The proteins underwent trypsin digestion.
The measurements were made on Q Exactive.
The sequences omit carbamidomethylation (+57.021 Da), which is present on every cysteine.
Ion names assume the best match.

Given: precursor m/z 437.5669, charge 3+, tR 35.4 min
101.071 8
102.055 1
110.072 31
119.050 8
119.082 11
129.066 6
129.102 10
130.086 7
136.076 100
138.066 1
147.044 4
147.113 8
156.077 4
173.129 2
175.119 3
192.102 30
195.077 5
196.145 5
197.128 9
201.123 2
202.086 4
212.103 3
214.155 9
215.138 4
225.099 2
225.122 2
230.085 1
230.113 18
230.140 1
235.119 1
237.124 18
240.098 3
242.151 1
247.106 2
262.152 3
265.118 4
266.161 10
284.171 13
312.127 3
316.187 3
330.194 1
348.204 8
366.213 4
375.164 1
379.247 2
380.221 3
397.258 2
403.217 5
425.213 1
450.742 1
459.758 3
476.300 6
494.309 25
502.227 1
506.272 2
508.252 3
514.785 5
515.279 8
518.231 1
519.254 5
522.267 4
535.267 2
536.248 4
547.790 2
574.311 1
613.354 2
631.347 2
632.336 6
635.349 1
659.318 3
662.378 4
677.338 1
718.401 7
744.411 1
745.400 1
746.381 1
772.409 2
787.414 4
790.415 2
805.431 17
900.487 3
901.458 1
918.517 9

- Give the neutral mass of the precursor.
  Neutral mass = 3 × (m/z − 1.00728) = 1309.679 Da.

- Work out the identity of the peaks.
  imm(Y): 136.076
imm(H): 110.072
y4: 494.309
TQ internal: 230.113
a2: 237.124
y7: 805.431
y2: 284.171
y2-H2O: 266.161
y1-H2O: 129.102
y8: 918.517
QI-CO internal: 214.155
HPL internal: 348.204
y9-NH3^2: 515.279
imm(Q): 101.071
y1: 147.113
y6: 718.401
y1-NH3: 130.086
y4-H2O: 476.300
y9-H2O^2: 514.785
y7^2: 403.217
y7-H2O: 787.414
b2: 265.118
y8^2: 459.758
TQ-H2O internal: 212.103
SSH internal: 312.127
y5^2: 316.187
SH internal: 225.099
y3: 397.258
b2-H2O: 247.106
IS internal: 201.123
IS-CO internal: 173.129
y3-H2O: 379.247
y10^2: 574.311
QI internal: 242.151
HP internal: 235.119
ISSH internal: 425.213
b3-H2O: 375.164

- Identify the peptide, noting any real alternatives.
  YTQISSHPLHK [99%]

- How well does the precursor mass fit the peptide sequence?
  The error is +0.8 ppm relative to the theoretical m/z of 437.5666.

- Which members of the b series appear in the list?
  b2.

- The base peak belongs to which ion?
  The ion imm(Y) accounts for m/z 136.076: the immonium ion of tyrosine.

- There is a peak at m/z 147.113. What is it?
  The signal at m/z 147.113 is annotated y1: the last residue (K), charge 1+.